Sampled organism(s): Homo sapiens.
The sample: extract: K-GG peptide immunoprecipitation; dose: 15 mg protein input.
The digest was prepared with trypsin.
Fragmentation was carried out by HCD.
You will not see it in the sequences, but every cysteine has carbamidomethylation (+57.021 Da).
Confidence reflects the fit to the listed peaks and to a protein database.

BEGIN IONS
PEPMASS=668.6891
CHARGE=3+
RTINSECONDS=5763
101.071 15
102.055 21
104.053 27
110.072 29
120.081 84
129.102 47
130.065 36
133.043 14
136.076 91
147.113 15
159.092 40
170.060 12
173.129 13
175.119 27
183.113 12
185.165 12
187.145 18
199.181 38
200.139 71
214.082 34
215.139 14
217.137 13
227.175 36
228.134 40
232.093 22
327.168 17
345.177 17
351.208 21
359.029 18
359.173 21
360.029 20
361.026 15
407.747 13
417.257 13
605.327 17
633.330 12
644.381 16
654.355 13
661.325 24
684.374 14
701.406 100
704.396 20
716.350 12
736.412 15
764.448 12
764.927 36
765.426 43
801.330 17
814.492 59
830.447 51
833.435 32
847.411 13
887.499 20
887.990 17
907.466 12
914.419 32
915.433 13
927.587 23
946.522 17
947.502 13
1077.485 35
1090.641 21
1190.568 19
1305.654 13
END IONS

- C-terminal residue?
  That is arginine (R).

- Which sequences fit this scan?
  {"(carb)-STLMGHMLYLLGNINKR": "99%"}

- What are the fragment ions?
  104.053: Imm-M
110.072: Imm-H
136.076: Imm-Y
175.119: y1
187.145: TL-28 internal
199.181: LL-28 internal
200.139: NI-28 internal
214.082: b2-18
215.139: TL internal
227.175: LL internal
228.134: NI internal
232.093: b2
327.168: b3-18
345.177: b3
351.208: y6^2
407.747: y7^2
417.257: y3
644.381: y5
684.374: y6-17
701.406: y6
736.412: y12^2
764.927: y13^2
765.426: y13^2+i
801.330: b7
814.492: y7
830.447: y14^2
914.419: b8
927.587: y8
1077.485: b9
1090.641: y9
1190.568: b10

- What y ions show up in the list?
  y1, y3, y5, y6, y7, y8, y9, y12, y13 and y14.

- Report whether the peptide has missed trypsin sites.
  1 altogether: after K16.